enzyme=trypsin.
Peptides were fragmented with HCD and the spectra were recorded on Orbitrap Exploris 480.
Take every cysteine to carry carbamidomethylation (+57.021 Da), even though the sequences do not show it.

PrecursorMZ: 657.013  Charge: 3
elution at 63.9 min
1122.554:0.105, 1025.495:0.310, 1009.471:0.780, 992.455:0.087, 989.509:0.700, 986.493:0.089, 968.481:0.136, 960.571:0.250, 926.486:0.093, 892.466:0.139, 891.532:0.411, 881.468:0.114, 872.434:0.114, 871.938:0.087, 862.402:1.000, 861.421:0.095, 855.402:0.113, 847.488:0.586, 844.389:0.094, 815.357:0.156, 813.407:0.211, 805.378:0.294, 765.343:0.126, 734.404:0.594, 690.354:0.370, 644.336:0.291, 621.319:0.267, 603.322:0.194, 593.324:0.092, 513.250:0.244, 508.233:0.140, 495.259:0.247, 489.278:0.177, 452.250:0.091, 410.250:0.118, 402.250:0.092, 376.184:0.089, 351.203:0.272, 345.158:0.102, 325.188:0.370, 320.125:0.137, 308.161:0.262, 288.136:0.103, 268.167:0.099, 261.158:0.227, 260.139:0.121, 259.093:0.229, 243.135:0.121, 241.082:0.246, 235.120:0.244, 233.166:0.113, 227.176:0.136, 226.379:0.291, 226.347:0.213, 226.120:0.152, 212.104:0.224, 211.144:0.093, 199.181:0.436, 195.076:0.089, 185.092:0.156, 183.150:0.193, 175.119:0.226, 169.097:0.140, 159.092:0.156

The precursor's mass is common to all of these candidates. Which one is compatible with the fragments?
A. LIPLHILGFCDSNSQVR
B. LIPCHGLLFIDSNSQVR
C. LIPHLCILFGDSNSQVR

Best fit: C
Number of matched b and y ions: 8 for A, 9 for B and 14 for C.

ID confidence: high
Ions assigned:
  175.119 y(1)
  402.250 y(3)
  489.278 y(4)
  603.322 y(5)
  690.354 y(6)
  805.378 y(7)
  862.402 y(8)
  1009.471 y(9)
  1122.554 y(10)
  871.938 y(15)²⁺
  227.176 b(2)
  734.404 b(6)
  847.488 b(7)
  960.571 b(8)
  844.389 y(8)-H2O
  199.181 a(2)
  320.125 FGD internal
  508.233 PHLC internal
  621.319 PHLCI internal
  872.434 y(15)²⁺ 13C